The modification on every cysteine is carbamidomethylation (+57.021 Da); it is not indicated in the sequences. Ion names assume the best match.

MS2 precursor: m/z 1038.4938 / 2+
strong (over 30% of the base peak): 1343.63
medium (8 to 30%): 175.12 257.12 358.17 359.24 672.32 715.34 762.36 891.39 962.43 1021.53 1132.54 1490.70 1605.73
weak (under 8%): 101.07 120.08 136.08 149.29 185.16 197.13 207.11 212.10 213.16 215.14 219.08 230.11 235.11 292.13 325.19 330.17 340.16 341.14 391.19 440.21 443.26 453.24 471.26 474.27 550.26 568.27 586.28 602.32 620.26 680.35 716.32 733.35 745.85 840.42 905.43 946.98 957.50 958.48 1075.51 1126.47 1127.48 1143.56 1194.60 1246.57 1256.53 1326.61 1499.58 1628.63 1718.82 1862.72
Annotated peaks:
y1 +R 175.12
y3 +AL 359.24
y4 +D 474.27
y6 +GA 602.32
y7 +C 762.36
y8 +E 891.39
y9 +A 962.43
y10 +I 1075.51
y11 +G 1132.54
y12 +N 1246.57
y13 +P 1343.63
y13²⁺ 672.32
y14 +F 1490.70
y14²⁺ 745.85
y15 +D 1605.73
y16 +L 1718.82
b3 +AGQ 257.12
b4 +T 358.17
b5 +L 471.26
b6 +D 586.28
b7 +F 733.35
y13-NH3 1326.61
b4-H2O 340.16
b4-NH3 341.14
b5-H2O 453.24
b6-H2O 568.27
b7-H2O 715.34
b7-NH3 716.32
a2 101.07
a5 443.26
int. TL-H2O 197.13
int. PN 212.10
int. TL 215.14
int. QT 230.11
int. TLD 330.17
F immonium 120.08
Peptide candidates:
1. AGQTLDFPNGIAECGADALR (very high)
Mass error: -0.6 ppm; Bond coverage: 15 of 19; Measured neutral mass: 2074.973 Da; Stretches of unproven order: A1-Q3, G15-A16, A18-L19

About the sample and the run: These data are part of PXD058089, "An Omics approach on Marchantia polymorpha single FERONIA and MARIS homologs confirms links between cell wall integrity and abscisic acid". Sample organism: Marchantia polymorpha. Sample conditions: run type: fraction series; material: thallus with rhizoids; pooled conditions: Tak-1, Tak-2, Mpfer-1, Mpmri-1; extract: strong cation exchange fractionation; fraction: SCX fraction 5. The enzyme used for digestion was trypsin. MS instrument: Q Exactive Plus | fragmentation: HCD.